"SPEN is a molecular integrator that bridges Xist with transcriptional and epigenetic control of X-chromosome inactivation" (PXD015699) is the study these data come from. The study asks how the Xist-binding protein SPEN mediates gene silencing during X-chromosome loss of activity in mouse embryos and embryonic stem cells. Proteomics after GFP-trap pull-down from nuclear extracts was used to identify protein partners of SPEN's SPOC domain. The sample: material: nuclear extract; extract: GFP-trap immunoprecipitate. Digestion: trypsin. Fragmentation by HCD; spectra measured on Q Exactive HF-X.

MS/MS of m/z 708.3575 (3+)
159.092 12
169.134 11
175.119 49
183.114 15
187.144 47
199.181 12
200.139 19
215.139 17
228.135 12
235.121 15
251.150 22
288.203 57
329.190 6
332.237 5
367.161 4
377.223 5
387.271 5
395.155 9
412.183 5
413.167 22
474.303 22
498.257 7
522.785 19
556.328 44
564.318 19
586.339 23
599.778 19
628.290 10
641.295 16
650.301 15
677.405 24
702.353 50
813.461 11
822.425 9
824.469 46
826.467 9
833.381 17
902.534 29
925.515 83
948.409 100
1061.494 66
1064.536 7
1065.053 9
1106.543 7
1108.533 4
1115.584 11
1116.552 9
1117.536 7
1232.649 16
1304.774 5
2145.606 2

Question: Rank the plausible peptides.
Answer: MLRTESDDLHTFLFEIR (almost certain)

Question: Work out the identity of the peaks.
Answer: {"175.12": "y1+", "251.15": "LH internal", "288.20": "y2+", "522.79": "y8-H2O++", "564.32": "y4+", "599.78": "b10++", "641.30": "b11-H2O++", "650.30": "b11++", "677.41": "y5+", "702.35": "parent-H2O+++", "824.47": "y6+", "833.38": "b7+", "925.52": "y7+", "948.41": "b8+", "1061.49": "b9+"}

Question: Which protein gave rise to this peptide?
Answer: Nuclear pore complex protein Nup214 (Nup214, Q80U93), residues 733 to 749.

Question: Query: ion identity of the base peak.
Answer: For m/z 948.409, the assignment is b8+: the first 8 residues (MLRTESDD), charge 1+.